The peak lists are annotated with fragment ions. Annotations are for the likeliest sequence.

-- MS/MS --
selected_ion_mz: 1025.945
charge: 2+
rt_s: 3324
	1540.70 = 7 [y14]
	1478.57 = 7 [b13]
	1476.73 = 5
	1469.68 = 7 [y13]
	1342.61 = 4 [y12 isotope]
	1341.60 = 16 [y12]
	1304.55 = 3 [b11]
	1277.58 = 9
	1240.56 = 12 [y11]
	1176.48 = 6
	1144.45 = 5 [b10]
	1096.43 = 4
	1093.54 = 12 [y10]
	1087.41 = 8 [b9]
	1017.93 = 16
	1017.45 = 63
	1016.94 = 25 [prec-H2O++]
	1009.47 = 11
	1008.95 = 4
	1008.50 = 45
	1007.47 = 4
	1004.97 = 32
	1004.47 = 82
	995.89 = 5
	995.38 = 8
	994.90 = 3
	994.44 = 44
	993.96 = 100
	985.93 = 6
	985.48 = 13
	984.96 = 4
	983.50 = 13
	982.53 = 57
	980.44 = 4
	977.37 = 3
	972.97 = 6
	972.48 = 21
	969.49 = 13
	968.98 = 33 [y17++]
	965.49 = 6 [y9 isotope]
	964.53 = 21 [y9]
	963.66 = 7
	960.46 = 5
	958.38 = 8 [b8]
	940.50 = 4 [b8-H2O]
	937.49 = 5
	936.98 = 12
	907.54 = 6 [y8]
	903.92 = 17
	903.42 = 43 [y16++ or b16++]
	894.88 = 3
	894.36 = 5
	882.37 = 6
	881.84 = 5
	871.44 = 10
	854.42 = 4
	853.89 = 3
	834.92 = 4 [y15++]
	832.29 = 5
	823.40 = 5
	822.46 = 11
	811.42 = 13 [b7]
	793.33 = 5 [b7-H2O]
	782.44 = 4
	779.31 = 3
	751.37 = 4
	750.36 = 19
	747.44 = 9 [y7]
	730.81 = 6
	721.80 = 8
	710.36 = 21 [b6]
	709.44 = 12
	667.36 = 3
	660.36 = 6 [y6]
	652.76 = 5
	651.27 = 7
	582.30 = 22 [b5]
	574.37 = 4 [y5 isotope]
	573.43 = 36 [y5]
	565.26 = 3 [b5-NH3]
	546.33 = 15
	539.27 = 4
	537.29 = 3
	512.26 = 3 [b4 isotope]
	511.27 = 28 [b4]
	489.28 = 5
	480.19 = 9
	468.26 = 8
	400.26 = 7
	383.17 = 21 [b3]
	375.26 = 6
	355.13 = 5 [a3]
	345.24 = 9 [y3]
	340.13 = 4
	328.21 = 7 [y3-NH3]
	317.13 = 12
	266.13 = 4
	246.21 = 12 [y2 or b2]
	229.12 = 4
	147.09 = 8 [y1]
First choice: [Carbamyl]-AMHQAQTM[Oxidation]EGC[Carbamidomethyl]SSPMVVK
Confidence in the match: moderate, 80%
Other contenders: n/a
Precursor neutral mass: 2049.875 Da

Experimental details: This sample is of Homo sapiens origin. Enzymatic digestion was performed using trypsin. Recorded with HCD fragmentation (instrument: Orbitrap Fusion Lumos). Fragment masses are of low resolution, good to about 0.5 m/z.